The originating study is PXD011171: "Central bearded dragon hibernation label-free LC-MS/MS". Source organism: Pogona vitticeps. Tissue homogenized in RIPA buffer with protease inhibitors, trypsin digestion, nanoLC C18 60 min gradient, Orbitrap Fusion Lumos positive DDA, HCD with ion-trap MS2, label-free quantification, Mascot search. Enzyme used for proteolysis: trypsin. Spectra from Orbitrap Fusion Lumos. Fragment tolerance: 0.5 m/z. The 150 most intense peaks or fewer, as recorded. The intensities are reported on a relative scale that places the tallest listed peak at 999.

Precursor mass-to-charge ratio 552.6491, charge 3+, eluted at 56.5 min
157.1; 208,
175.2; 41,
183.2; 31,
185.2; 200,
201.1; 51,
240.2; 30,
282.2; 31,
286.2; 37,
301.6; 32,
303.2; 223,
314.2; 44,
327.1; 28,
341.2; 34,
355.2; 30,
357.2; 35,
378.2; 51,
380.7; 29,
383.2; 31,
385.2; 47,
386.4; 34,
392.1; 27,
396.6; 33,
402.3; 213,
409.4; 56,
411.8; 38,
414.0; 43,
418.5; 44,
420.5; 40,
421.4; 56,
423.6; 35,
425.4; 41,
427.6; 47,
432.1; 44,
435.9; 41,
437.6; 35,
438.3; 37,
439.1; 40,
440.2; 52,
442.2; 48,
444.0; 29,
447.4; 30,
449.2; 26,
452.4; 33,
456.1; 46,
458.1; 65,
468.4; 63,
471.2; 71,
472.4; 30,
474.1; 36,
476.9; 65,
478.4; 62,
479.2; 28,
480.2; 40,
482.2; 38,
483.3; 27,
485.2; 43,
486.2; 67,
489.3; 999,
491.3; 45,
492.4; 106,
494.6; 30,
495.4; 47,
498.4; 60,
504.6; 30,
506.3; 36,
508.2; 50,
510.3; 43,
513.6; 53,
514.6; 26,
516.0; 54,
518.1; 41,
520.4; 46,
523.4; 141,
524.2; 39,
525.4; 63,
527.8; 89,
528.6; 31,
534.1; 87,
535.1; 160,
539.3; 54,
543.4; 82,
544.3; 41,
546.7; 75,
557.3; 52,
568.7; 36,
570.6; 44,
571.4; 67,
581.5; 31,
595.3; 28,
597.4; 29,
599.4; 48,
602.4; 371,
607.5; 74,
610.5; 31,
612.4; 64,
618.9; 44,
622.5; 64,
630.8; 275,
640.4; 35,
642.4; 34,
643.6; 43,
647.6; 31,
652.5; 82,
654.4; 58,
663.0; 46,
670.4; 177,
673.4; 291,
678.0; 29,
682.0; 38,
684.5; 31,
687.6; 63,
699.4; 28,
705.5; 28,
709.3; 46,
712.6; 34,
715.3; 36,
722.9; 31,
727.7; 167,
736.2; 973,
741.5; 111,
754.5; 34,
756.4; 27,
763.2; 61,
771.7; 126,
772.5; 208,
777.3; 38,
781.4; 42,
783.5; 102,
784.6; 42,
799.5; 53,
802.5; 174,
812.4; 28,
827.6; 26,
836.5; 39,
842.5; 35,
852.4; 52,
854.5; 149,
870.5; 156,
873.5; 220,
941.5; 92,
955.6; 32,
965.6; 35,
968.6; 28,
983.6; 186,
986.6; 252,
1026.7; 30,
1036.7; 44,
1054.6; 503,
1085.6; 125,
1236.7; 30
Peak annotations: y1 175.2, y3 303.2, y4 402.3, y5 489.3, y6 602.4, y7 673.4, y8 802.5, y9 873.5, y10 986.6, y11 1085.6, y11++ 543.4, y14++ 736.2, b2 185.2, b3 314.2, b5 571.4, b6 670.4, b7 783.5, b8 854.5, b9 983.6, b9++ 492.4, b10 1054.6, b10++ 527.8, b15++ 741.5, y14-H2O++ 727.7, b6-H2O 652.5, a2 or y1-H2O 157.1, b7 iso1 784.6
Suggested sequence: LAEEKVLAEAISVGAR - secure
Molecular formula: C72H126N20O24; Calculated mass: 1654.9254 Da; Precursor mass error: +0.1 ppm; Explained intensity: 51%; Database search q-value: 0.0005; From protein: Tubulin-folding cofactor B (TBCB, A0A6J0T9Z1); Location: 148-163; Neutral mass: 1654.925 Da; Order not fixed by the main ion series: L1-A2, E4-K5, G14-A15